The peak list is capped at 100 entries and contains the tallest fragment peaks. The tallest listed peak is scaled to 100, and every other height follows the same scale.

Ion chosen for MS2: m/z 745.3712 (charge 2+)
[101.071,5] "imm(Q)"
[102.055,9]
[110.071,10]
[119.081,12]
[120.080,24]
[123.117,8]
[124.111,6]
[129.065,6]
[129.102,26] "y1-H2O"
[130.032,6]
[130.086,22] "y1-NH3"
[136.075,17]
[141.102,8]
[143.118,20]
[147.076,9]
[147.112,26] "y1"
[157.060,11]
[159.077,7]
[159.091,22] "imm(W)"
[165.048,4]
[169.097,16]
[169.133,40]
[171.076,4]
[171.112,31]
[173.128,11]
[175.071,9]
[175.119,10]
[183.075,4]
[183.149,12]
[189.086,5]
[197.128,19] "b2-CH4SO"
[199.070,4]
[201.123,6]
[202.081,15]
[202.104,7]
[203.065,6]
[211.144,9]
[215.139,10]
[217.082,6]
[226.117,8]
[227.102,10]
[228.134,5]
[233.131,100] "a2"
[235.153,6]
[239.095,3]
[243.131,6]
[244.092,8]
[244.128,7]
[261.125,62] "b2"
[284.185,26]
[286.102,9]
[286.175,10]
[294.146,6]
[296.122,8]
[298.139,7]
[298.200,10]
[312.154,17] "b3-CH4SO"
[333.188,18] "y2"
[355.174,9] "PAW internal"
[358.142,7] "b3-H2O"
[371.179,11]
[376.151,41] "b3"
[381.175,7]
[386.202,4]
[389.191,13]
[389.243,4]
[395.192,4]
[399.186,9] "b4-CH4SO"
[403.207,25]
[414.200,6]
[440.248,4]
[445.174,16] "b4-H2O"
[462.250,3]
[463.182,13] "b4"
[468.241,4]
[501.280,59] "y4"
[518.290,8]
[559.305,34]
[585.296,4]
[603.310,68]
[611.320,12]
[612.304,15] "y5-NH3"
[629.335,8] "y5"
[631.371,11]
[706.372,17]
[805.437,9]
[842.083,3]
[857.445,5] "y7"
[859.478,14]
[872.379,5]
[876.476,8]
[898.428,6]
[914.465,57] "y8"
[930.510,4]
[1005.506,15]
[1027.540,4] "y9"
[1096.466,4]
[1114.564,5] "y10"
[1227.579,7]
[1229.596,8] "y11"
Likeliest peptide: M(+15.99)LDSIGIDQPAWK
Confidence: 0.99
PTMs: oxidation on M1; Elemental formula: C66H104N16O21S; Monoisotopic mass: 1488.7283 Da; Matched intensity: 42%; Backbone bonds with an ion: 9 of 12; Precursor neutral mass: 1488.728 Da

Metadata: The proteins underwent trypsin digestion. Note that the instrument was Q Exactive. Charge deconvolution was applied to those fragments whose charge was readable.